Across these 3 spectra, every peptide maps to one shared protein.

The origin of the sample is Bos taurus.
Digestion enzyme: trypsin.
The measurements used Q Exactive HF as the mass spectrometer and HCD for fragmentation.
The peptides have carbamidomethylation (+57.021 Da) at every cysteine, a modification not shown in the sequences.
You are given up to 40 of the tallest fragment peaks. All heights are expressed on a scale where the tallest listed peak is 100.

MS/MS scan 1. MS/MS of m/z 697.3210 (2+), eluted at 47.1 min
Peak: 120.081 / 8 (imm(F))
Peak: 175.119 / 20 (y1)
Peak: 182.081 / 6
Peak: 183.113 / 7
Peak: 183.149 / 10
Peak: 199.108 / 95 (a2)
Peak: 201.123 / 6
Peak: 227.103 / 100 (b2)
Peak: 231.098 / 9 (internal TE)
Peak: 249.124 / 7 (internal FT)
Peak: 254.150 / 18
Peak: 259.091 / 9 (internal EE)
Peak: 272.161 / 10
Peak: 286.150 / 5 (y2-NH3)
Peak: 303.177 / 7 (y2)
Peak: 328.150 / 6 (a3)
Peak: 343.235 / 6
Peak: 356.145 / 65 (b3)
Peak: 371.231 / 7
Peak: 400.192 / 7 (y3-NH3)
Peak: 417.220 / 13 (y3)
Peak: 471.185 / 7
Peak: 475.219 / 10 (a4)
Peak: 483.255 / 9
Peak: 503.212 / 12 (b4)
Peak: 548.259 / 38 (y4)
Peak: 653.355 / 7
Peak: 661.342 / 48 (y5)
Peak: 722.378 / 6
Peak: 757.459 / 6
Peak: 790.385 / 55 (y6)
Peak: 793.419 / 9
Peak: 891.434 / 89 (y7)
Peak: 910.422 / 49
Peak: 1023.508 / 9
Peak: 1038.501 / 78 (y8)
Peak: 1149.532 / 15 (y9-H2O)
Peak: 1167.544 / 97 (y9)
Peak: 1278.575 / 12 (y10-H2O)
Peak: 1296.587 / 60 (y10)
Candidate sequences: {"PEEFTEIMNQR": "99%"}

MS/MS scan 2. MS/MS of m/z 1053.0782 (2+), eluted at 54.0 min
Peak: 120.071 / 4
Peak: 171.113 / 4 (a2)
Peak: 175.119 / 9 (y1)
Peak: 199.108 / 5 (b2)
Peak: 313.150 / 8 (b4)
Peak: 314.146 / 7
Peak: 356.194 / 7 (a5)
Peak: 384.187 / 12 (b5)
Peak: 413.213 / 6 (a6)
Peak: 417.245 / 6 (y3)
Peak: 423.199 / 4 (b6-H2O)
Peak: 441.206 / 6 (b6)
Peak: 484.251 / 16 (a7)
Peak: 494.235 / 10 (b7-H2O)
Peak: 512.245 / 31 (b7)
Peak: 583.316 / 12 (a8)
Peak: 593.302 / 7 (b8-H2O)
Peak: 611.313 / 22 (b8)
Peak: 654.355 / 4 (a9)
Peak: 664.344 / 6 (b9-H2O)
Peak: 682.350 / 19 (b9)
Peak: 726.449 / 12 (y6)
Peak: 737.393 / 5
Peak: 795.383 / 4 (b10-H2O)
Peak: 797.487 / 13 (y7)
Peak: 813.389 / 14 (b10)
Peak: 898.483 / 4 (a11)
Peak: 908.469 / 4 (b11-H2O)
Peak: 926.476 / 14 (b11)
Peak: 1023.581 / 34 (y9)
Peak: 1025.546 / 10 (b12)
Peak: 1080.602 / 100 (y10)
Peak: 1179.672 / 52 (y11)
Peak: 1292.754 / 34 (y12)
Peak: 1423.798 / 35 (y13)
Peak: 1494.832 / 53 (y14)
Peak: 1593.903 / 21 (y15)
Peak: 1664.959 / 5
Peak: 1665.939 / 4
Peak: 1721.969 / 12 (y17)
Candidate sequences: {"PTGGAGAVAMLVGPEAPLVLER": "99%"}

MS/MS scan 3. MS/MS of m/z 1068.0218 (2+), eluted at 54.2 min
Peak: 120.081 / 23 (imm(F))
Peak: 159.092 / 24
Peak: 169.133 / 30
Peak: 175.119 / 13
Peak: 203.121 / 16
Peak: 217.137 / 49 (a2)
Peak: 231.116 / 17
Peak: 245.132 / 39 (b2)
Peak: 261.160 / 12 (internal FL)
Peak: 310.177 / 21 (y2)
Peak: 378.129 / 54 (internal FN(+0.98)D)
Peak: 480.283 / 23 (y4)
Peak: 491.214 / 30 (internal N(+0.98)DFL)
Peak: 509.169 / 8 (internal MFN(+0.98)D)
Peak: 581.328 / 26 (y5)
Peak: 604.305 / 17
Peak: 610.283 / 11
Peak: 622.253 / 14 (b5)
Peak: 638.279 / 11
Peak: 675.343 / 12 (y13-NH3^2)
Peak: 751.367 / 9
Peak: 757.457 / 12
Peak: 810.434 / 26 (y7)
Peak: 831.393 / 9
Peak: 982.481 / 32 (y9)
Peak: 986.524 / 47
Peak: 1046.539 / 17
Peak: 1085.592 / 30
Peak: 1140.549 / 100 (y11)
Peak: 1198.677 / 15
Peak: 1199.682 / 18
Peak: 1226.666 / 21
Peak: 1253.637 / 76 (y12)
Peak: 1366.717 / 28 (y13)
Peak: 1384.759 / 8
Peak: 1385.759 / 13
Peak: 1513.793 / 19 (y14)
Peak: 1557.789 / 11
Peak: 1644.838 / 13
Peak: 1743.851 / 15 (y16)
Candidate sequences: {"LMFN(+0.98)DFLLASGDTQTGIYK": "98%"}

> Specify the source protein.
Hydroxymethylglutaryl-CoA synthase, mitochondrial (HMGCS2, Q2KIE6).

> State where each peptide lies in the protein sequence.
PTGGAGAVAMLVGPEAPLVLER (207-228), LMFNDFLLASGDTQTGIYK (315-333), PEEFTEIMNQR (457-467).

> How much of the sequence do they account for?
Coverage: 52 of 508 residues, 10%.